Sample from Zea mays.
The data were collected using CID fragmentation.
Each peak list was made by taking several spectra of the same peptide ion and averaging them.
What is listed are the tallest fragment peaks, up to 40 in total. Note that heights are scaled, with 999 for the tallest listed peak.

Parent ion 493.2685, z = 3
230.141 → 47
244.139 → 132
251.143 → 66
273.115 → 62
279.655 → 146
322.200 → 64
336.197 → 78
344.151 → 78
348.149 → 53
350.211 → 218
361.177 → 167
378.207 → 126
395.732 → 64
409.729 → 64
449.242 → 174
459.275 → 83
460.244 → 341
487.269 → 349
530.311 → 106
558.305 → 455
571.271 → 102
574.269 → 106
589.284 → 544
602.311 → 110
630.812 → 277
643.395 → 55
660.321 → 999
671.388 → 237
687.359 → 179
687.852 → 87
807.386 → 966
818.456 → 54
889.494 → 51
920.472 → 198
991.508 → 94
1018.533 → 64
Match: HIVHALFAEVADR
Est. probability: 0.99
Matched intensity: 82%
Bonds covered: 9 of 12
Stretches of unproven order: H1-I2, A11-R13
Ions assigned:
y3+ +ADR 361.177
y4+ +V 460.244
y5+ +E 589.284
y6+ +A 660.321
y7+ +F 807.386
y8+ +L 920.472
y9+ +A 991.508
b2+ +HI 251.143
b3+ +V 350.211
b4+ +H 487.269
b4++ 244.139
b5+ +A 558.305
b5++ 279.655
b6+ +L 671.388
b6++ 336.197
b7+ +F 818.456
b7++ 409.729
b8+ +A 889.494
b9+ +E 1018.533
y2-NH3+ 273.115
y3-NH3+ 344.151
y5-H2O+ 571.271
a4+ 459.275
a5+ 530.311
a6+ 643.395
internal FAE 348.149